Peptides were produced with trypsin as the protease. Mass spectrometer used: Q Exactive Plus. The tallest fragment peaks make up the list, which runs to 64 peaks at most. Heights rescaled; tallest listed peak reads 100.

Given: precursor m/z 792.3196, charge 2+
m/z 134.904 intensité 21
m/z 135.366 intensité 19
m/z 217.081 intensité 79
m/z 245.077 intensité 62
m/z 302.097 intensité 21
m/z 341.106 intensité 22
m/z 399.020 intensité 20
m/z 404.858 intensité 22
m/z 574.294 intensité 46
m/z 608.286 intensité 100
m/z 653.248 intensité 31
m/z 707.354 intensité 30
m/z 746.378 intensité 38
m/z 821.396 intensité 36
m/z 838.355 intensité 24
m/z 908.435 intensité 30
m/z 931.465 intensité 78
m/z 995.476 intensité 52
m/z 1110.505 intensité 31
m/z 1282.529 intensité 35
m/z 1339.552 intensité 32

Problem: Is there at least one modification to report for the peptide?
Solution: No, there is none to report.

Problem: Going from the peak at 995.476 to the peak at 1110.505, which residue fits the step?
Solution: The spacing of 115.029 matches aspartate (D), whose residue mass is 115.027.

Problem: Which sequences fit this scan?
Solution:
1. DEGGDDSSNVSADTSK [99%]

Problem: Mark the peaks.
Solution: a2 217.081, b2 245.077, b3 302.097, b4-H2O 341.106, y6 608.286, y7 707.354, y8 821.396, y9 908.435, y10 995.476, y11 1110.505, y13 1282.529, y14 1339.552

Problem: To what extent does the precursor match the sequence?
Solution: Error +1.0 ppm vs. calculated m/z 792.3188.